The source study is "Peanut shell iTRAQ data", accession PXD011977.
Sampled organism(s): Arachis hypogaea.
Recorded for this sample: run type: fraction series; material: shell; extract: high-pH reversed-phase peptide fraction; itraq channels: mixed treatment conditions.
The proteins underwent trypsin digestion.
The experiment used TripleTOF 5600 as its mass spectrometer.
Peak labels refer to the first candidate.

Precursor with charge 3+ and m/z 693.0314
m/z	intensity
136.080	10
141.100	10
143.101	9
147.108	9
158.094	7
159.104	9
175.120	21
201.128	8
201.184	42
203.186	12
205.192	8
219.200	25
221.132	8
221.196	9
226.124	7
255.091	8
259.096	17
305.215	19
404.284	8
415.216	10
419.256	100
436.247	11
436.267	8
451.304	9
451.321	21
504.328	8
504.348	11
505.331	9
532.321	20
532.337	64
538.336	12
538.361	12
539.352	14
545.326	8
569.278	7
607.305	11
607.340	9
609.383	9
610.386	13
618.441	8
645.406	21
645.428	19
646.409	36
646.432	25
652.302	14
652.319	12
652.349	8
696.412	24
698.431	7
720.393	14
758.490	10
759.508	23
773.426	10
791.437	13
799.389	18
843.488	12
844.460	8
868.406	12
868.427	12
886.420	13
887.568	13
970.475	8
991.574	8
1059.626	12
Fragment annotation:
- y1-17, 158.094
- y1, 175.120
- b1, 436.247
- b3, 652.319
- y6, 720.393
- y7-18, 773.426
- y7, 791.437
- b4, 799.389
- b5-18, 868.427
- b5, 886.420
- y9, 991.574
Best hit: [+304.2054]-MSEFSVTSLALTSMLR (90%)
Modifications: an iTRAQ 8-plex tag on the N-terminus; Molecular formula: C83[13C]7H153N22[15N]O28S2; Calculated mass: 2076.0902 Da; Matched intensity: 14%; Bonds covered: 8 of 15; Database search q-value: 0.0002; Stretches of unproven order: S2-E3, V6-T7, S8-L9, L11-L15